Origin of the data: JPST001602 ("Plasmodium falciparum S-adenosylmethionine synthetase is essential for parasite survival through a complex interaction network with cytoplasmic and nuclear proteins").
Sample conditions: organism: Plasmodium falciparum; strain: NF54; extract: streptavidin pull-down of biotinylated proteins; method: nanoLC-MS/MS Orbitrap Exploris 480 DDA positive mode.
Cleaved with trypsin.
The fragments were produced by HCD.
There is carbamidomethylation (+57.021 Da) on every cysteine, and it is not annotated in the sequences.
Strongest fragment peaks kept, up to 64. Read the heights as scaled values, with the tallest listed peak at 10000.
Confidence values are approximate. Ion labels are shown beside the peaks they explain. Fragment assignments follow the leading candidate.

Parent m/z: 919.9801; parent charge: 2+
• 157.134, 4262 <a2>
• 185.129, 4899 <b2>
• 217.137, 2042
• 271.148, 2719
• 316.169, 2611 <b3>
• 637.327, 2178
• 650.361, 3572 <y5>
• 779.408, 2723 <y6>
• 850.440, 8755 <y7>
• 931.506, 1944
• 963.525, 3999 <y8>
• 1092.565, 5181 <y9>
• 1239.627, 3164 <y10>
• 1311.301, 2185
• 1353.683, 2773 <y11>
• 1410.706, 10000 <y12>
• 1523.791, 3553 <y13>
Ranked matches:
1. ALMLGNFEIAEYALQR [high, 99%]
Formula: C83H131N21O24S; Theoretical neutral mass: 1837.9397 Da; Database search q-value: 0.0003; Measured neutral mass: 1837.946 Da; Peptide ends: one end was not made by the enzyme; Order not shown by the fragments: A1-L2, Y12-R16